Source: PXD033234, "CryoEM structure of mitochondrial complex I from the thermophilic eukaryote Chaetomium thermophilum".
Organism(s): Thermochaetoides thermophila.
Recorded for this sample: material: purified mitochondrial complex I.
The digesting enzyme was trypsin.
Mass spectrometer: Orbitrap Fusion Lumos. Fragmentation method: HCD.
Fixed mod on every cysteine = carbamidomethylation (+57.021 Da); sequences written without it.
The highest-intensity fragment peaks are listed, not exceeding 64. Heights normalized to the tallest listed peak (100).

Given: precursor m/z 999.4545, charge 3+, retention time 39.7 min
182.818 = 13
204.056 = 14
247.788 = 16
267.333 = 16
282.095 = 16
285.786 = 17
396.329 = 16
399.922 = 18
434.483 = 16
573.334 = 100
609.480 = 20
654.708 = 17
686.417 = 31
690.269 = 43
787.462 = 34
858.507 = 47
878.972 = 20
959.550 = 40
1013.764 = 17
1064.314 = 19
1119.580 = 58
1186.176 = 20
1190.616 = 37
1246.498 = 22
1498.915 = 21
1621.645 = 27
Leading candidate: CVNQGHSYTSEDIEWACTATLPTTVR
Match confidence: 0.90
Elemental formula: C126H194N36O45S2
Precursor mass error: -0.8 ppm
Bonds covered: 7 of 25
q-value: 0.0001
Protein match: Store-operated calcium entry-associated regulatory factor (CTHT_0025700, G0S618)
Protein positions: 89-114
Species: Chaetomium thermophilum
Observed mass: 2995.342 Da
Residues whose order the peaks leave open: C1-W15, P22-R26
Identified fragments:
182.818 = 13 ?
204.056 = 14 ?
247.788 = 16 ?
267.333 = 16 ?
282.095 = 16 ?
285.786 = 17 ?
396.329 = 16 ?
399.922 = 18 ?
434.483 = 16 ?
573.334 = 100 y5
609.480 = 20 ?
654.708 = 17 ?
686.417 = 31 y6
690.269 = 43 ?
787.462 = 34 y7
858.507 = 47 y8
878.972 = 20 ?
959.550 = 40 y9
1013.764 = 17 ?
1064.314 = 19 ?
1119.580 = 58 y10
1186.176 = 20 ?
1190.616 = 37 y11
1246.498 = 22 ?
1498.915 = 21 ?
1621.645 = 27 ?